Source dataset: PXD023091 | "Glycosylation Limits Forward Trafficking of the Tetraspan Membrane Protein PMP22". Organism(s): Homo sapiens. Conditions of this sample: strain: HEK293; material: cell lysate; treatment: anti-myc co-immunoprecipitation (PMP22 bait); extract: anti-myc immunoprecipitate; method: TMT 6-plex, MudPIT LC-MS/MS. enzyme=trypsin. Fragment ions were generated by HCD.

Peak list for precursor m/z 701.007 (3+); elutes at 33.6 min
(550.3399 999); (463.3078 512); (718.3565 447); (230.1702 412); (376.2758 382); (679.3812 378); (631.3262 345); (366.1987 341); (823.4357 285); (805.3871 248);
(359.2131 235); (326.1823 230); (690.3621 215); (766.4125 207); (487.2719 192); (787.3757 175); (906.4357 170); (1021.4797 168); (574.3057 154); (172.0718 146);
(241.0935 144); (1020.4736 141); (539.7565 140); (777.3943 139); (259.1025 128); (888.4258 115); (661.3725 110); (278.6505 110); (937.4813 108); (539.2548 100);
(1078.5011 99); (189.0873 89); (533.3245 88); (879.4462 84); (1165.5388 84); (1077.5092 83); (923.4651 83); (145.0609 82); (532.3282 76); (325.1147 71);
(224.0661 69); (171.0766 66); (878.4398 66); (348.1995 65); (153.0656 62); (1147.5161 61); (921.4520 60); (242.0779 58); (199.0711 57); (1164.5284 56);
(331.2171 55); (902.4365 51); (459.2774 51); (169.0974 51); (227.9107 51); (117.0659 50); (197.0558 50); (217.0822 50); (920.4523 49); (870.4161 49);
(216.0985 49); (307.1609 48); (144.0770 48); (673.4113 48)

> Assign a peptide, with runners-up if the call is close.
(tmt)-EQSGSSTNGSNGSESSK(tmt) (high)

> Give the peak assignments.
376.2758 [y(1)] | 463.3078 [y(2)] | 550.3399 [y(3)] | 679.3812 [y(4)] | 766.4125 [y(5)] | 823.4357 [y(6)] | 937.4813 [y(7)] | 359.2131 [b(1)] | 487.2719 [b(2)] | 574.3057 [b(3)] | 631.3262 [b(4)] | 718.3565 [b(5)] | 805.3871 [b(6)] | 906.4357 [b(7)] | 1020.4736 [b(8)] | 1077.5092 [b(9)] | 1164.5284 [b(10)] | 532.3282 [y(3)-H2O] | 661.3725 [y(4)-H2O] | 920.4523 [y(7)-NH3] | 787.3757 [b(6)-H2O] | 888.4258 [b(7)-H2O] | 1147.5161 [b(10)-NH3] | 331.2171 [a(1)] | 459.2774 [a(2)] | 690.3621 [a(5)] | 777.3943 [a(6)] | 878.4398 [a(7)] | 117.0659 [internal-SG-CO] | 144.0770 [internal-NG-CO] | 145.0609 [internal-SG] | 171.0766 [internal-ST-H2O] | 172.0718 [internal-NG] | 189.0873 [internal-ST] | 199.0711 [internal-SE-H2O] | 216.0985 [internal-QS] | 217.0822 [internal-SE] | 241.0935 [internal-NGS-H2O] | 259.1025 [internal-NGS] | 230.1702 [tag ion] | 1021.4797 [b(8) isotope]

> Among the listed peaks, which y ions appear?
y1, y2, y3, y4, y5, y6 and y7.

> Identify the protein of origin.
Transcription factor Sp1 (SP1, P08047), residues 122 to 138.

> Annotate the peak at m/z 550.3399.
The ion y(3) accounts for m/z 550.3399: the last 3 residues (SSK), charge 1+.

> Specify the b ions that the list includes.
b1, b2, b3, b4, b5, b6, b7, b8, b9 and b10.